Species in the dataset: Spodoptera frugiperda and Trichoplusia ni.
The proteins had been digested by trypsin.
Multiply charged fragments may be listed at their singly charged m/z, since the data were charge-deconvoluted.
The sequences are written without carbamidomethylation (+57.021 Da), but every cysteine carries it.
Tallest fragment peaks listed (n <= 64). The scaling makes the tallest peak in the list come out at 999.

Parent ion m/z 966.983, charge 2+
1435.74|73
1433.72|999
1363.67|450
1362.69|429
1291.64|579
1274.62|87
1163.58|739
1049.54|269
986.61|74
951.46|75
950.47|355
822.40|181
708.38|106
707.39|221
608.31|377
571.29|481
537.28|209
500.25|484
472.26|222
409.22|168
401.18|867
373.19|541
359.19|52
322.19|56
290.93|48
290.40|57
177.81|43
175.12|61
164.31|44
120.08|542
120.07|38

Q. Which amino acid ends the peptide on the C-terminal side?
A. R, arginine.

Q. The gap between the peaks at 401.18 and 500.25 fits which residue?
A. The peaks are 99.07 apart, matching valine (V) with residue mass 99.07.

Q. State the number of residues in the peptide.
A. 18 residues in total.

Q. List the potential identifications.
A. [Gln->pyro-Glu]-QAAFVAAQNVQDVAQSFR, 0.99

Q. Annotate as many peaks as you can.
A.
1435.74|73 unknown
1433.72|999 y13
1363.67|450 unknown
1362.69|429 y12
1291.64|579 y11
1274.62|87 y11-NH3
1163.58|739 y10
1049.54|269 y9
986.61|74 unknown
951.46|75 unknown
950.47|355 y8
822.40|181 y7
708.38|106 unknown
707.39|221 y6
608.31|377 y5
571.29|481 b6
537.28|209 y4
500.25|484 b5
472.26|222 a5
409.22|168 y3
401.18|867 b4
373.19|541 a4
359.19|52 unknown
322.19|56 y2
290.93|48 unknown
290.40|57 unknown
177.81|43 unknown
175.12|61 y1
164.31|44 unknown
120.08|542 immonium F
120.07|38 unknown

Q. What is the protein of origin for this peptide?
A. Survival of motor neuron-related-splicing factor 30 (LOC113508535, A0A7E5X4V4, Trichoplusia ni), residues 526 to 543.

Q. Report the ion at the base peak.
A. The peak at m/z 1433.72 is y13: the last 13 residues (AAQNVQDVAQSFR), charge 1+.

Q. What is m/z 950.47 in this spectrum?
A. m/z 950.47 is identified as y8, representing the last 8 residues (QDVAQSFR), charge 1+.

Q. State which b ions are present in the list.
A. b4, b5 and b6.